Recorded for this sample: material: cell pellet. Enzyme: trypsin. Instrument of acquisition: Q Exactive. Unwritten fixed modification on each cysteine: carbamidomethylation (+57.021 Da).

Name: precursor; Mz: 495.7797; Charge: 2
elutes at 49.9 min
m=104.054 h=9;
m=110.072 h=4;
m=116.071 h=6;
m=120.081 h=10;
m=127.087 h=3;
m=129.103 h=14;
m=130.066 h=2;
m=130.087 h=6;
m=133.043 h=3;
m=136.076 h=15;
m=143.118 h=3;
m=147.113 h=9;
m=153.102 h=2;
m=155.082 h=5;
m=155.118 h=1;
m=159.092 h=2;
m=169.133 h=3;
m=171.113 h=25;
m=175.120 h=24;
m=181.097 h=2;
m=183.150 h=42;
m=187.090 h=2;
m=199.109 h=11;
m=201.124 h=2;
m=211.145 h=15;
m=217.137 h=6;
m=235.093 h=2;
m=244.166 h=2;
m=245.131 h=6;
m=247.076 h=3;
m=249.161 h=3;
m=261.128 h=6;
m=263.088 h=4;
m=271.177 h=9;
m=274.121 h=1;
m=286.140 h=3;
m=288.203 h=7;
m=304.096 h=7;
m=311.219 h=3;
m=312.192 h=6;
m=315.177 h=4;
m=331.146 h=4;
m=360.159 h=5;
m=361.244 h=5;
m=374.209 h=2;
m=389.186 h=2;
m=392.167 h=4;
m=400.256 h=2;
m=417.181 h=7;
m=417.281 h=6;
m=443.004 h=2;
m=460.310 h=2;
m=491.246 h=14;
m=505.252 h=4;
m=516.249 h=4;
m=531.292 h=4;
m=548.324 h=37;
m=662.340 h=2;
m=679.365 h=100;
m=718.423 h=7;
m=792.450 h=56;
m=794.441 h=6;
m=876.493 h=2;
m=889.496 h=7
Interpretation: TPIMM(ox)LLR (almost certain, 99%)
PTMs: oxidation on M5
Monoisotopic mass: 989.5402 Da
Explained intensity: 67%
Backbone bonds with an ion: 6 of 7
Peak labels: 104.054 -> imm. M, 171.113 -> a2, 175.120 -> y1, 181.097 -> b2-H2O, 183.150 -> int. PI-CO, 199.109 -> b2, 211.145 -> int. PI, 217.137 -> int. IM-CO, 245.131 -> int. IM, 261.128 -> int. M(ox)L, 271.177 -> y2-NH3, 288.203 -> y2, 312.192 -> b3, 374.209 -> int. M(ox)LL, 392.167 -> int. IMM(ox), 505.252 -> int. IMM(ox)L, 531.292 -> y4-NH3, 548.324 -> y4, 662.340 -> y5-NH3, 679.365 -> y5, 792.450 -> y6, 889.496 -> y7